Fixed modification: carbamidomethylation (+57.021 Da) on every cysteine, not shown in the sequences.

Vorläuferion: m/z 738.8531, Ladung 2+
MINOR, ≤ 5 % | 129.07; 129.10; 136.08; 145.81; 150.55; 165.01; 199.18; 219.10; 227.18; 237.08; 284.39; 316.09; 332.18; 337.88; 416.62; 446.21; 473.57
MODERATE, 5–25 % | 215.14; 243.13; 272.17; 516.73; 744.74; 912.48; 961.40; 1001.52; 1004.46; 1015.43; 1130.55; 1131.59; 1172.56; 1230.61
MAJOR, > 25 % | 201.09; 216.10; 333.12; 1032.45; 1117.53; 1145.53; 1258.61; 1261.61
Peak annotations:
- y2 +EA, 219.10
- y3 +L, 332.18
- y9, 1001.52
- y10 +E, 1130.55
- y11 +M, 1261.61
- b2 +TN, 216.10
- b8, 961.40
- b9 +A, 1032.45
- b9++, 516.73
- b10 +I, 1145.53
- b11 +L, 1258.61
- y2-H2O, 201.09
- b9-NH3, 1015.43
- a10, 1117.53
- a11, 1230.61
- internal IL-CO, 199.18
- internal LE-CO, 215.14
- internal IL, 227.18
- internal LE, 243.13
Leading candidate: TNMEDDRVAILEA
Assignment confidence: very high
Next best: -
Elemental formula: C60H101N17O24S
Precursor mass error: -0.7 ppm
Cleavages seen: 7 of 12
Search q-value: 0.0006

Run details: The study covers Spodoptera frugiperda and Trichoplusia ni. Experimental condition: strain: High Five; material: cells; extract: tryptic peptides, high pH reversed-phase prefractionated; method: MaxQuant Andromeda peak list, HCD FTMS. Proteolysis: trypsin. Charge deconvolution was applied to those fragments whose charge was readable.